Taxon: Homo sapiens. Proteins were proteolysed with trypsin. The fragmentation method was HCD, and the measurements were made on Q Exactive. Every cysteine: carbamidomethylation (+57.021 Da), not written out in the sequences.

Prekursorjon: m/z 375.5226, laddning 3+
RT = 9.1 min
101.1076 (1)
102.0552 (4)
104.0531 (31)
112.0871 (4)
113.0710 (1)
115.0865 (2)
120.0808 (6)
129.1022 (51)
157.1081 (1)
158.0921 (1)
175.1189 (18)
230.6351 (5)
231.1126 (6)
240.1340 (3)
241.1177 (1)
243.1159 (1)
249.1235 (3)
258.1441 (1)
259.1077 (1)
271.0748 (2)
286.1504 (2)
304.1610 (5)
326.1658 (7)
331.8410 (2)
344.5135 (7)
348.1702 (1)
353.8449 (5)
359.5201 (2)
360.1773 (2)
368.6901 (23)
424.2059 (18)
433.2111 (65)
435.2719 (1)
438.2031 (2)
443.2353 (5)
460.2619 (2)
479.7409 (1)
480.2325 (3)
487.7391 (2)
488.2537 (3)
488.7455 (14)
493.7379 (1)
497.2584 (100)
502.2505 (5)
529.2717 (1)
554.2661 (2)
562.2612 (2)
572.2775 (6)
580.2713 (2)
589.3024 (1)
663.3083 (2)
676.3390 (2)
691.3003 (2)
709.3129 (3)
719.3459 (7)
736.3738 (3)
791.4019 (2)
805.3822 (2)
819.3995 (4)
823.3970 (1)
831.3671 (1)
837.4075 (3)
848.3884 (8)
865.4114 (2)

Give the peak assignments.
  175.1189 y1 +R
  304.1610 y2 +E
  460.2619 y3 +R
  230.6351 y3++
  589.3024 y4 +E
  736.3738 y5 +F
  368.6901 y5++
  865.4114 y6 +E
  433.2111 y6++
  497.2584 y7++ +K
  331.8410 y7+++
  157.1081 y1-H2O
  158.0921 y1-NH3
  286.1504 y2-H2O
  443.2353 y3-NH3
  572.2775 y4-NH3
  719.3459 y5-NH3
  360.1773 y5-NH3++
  848.3884 y6-NH3
  424.2059 y6-H2O++
  488.2537 y7-H2O++
  488.7455 y7-NH3++
  243.1159 b2-NH3
  240.1340 int(KE-H2O)
  258.1441 int(KE)
  562.2612 int(EFER)
  101.1076 immonium K
  102.0552 immonium E
  104.0531 immonium M
  112.0871 immonium R-NH3
  120.0808 immonium F

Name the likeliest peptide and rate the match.
#1 MKEFERER, 0.99